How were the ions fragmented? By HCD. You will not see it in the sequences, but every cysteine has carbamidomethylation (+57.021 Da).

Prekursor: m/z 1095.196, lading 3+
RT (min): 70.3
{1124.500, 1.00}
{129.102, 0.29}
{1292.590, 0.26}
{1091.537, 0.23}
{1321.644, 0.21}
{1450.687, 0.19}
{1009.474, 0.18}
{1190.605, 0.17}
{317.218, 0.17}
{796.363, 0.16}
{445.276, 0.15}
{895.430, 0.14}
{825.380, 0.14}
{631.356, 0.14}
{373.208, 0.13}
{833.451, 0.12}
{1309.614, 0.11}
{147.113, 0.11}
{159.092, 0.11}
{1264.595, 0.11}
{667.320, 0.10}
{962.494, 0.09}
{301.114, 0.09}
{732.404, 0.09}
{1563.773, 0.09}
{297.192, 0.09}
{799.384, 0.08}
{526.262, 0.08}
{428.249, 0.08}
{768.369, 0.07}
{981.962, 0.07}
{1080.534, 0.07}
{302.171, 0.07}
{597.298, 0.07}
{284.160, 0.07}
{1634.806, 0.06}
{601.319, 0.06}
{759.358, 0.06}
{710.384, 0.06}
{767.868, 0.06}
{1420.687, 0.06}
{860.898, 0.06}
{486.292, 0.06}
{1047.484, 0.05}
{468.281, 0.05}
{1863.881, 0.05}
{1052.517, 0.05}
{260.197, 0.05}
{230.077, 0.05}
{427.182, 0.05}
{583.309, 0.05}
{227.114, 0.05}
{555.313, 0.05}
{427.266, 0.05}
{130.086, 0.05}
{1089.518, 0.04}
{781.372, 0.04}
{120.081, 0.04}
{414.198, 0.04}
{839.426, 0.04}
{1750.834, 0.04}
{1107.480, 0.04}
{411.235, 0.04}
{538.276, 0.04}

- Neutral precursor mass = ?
  With 1.00728 as the proton mass, (m/z − 1.00728) × 3 = 3282.566 Da.

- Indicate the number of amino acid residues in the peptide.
  Peptide length = 28 residues.

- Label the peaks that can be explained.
  b9 (1124.500), y1-H2O (129.102), b11 (1292.590), y9 (1091.537), y11 (1321.644), y12 (1450.687), b8 (1009.474), y10 (1190.605), y3 (317.218), b6 (796.363), y4 (445.276), b7 (895.430), b14(2+) (825.380), y5 (631.356), y7 (833.451), y1 (147.113), immonium W (159.092), a11 (1264.595), b5 (667.320), y8 (962.494), int(NDA) (301.114), y6 (732.404), y13 (1563.773), int(PAK) (297.192), int(PAKND) (526.262), y4-NH3 (428.249), a6 (768.369), b17(2+) (981.962), y19(2+) (1080.534), int(PAKNDA) (597.298), y14 (1634.806), b13-NH3(2+) (759.358), b13(2+) (767.868), b12 (1420.687), b15(2+) (860.898), b18(2+) (1047.484), y16 (1863.881), y2 (260.197), int(ND) (230.077), b2-NH3 (227.114), y4-H2O (427.266), y1-NH3 (130.086), prec-NH3(3+) (1089.518), immonium F (120.081), int(NDAL) (414.198), b9-NH3 (1107.480), int(PAKN) (411.235), b4 (538.276)

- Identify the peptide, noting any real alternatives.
  1) SRFFEEVNDPAKNDALEMVEETTWQGLK, 99%

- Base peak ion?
  That peak, m/z 1124.500, is b9: the first 9 residues (SRFFEEVND), charge 1+.

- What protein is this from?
  Very long-chain specific acyl-CoA dehydrogenase, mitochondrial (ACADVL, P49748), residues 110 to 137.